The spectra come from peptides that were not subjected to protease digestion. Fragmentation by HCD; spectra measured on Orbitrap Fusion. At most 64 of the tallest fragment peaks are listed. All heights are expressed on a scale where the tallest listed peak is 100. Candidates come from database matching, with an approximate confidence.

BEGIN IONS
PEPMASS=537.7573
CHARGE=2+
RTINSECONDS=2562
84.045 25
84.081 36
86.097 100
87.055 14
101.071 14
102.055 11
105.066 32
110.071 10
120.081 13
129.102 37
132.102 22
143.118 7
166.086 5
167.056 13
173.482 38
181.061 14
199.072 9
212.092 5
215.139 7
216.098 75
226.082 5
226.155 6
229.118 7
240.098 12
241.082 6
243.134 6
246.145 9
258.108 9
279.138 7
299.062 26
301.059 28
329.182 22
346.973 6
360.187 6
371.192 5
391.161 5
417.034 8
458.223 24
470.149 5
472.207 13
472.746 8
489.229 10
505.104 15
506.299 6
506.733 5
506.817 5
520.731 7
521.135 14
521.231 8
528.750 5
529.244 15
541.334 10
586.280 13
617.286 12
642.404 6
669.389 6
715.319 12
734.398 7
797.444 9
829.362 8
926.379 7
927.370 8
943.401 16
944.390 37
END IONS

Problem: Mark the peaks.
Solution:
| m/z | ion |
|---|---|
| 86.097 | imm(L/I) |
| 216.098 | b2 |
| 84.045 | imm(E-H2O) |
| 458.223 | b4 |
| 329.182 | b3 |
| 132.102 | y1 |
| 943.401 | b8 |
| 529.244 | parent-NH3²⁺ |
| 101.071 | imm(Q) |
| 87.055 | imm(N) |
| 472.207 | y4-NH3 |
| 586.280 | b5 |
| 240.098 | internal EQ-H2O |
| 715.319 | b6 |
| 617.286 | y5 |
| 102.055 | imm(E) |
| 489.229 | y4 |
| 199.072 | b2-NH3 |
| 246.145 | y2 |
| 258.108 | internal EQ |
| 829.362 | b7 |
| 215.139 | internal LE-CO |
| 926.379 | b8-NH3 |
| 229.118 | y2-NH3 |
| 243.134 | internal LE |
| 360.187 | y3 |
| 371.192 | internal QLE |
| 528.750 | parent-H2O²⁺ |

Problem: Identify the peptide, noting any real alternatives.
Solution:
- SQLEQENNL (confidence 99%)

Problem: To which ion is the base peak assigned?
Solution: Assignment for m/z 86.097: imm(L/I), i.e. the immonium ion of leucine or isoleucine.

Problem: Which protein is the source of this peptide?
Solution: TSC22 domain family protein 1 (TSC22D1, Q15714), residues 1018 to 1026.